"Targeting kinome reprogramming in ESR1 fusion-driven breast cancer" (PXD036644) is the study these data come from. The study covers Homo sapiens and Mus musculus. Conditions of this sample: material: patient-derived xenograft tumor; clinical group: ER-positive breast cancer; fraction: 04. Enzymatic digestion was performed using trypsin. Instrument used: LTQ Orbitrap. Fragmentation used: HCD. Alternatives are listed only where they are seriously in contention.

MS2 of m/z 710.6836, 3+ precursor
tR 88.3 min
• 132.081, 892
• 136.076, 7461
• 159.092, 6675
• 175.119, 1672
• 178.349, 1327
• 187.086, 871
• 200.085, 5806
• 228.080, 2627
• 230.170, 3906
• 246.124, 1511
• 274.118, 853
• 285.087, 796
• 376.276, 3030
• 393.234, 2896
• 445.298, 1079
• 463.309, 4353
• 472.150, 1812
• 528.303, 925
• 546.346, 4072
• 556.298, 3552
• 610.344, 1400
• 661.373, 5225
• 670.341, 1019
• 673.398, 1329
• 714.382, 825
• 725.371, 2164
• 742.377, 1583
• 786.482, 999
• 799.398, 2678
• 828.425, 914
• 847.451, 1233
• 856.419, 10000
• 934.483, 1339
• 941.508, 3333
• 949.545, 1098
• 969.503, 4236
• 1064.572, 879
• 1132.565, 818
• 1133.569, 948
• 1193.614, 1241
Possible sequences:
* [TMT6plex]-YYWGGLYSWDM[Oxidation]SK[TMT6plex] (confident)
Formula: C96[13C]8H142N18[15N]2O26S | Theoretical neutral mass: 2129.0334 Da | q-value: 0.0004 | From protein: Fibrinogen beta chain (Fgb, Q8K0E8) | Location: 436-448 | Protein's organism: Mus musculus | Precursor neutral mass: 2129.029 Da | Stretches of unproven order: S8-W9
Explained peaks: 376.276 is y1; 463.309 is y2; 610.344 is y3; 725.371 is y4; 393.234 is b1; 556.298 is b2; 742.377 is b3; 799.398 is b4; 856.419 is b5; 969.503 is b6; 1132.565 is b7; 445.298 is y2-H2O; 546.346 is y3-CH4SO; 661.373 is y4-CH4SO; 847.451 is y5-CH4SO; 934.483 is y6-CH4SO; 528.303 is a2; 714.382 is a3; 828.425 is a5; 941.508 is a6; 246.124 is internal SW-CO; 274.118 is internal SW; 136.076 is Imm-Y; 159.092 is Imm-W; 230.170 is tag ion; 1133.569 is b7 isotope